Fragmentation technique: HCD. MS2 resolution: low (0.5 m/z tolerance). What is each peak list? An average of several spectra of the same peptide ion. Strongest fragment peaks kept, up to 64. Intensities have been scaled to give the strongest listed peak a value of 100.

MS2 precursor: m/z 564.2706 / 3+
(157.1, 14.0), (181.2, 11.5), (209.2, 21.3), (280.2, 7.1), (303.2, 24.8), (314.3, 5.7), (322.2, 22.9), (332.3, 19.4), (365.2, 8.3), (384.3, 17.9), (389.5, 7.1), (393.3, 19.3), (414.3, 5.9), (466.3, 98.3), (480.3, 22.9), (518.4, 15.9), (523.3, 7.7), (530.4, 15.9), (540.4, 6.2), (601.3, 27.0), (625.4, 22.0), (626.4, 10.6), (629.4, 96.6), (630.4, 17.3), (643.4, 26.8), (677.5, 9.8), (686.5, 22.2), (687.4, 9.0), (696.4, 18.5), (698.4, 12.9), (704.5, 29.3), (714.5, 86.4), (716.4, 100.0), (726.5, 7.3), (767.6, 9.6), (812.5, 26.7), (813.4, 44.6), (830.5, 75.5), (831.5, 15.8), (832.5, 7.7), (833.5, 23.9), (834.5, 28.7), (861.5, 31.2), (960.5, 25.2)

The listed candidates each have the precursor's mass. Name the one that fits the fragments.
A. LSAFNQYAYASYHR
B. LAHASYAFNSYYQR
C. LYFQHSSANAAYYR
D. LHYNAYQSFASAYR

B: LAHASYAFNSYYQR. How many b and y ions does each candidate match? 0 for A, 11 for B, 4 for C and 3 for D.

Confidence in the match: 99%
Annotated peaks: 157.1 -> a2 or y1-H2O, 303.2 -> y2, 322.2 -> b3, 393.3 -> b4, 466.3 -> y3, 480.3 -> b5, 625.4 -> b6-H2O, 626.4 -> b6-H2O iso1, 629.4 -> y4, 630.4 -> y4 iso1, 643.4 -> b6, 696.4 -> b7-H2O, 698.4 -> y5-H2O, 714.5 -> b7, 716.4 -> y5, 812.5 -> y6-H2O, 813.4 -> y6-NH3, 830.5 -> y6, 831.5 -> y6 iso1, 861.5 -> b8, 960.5 -> y7-NH3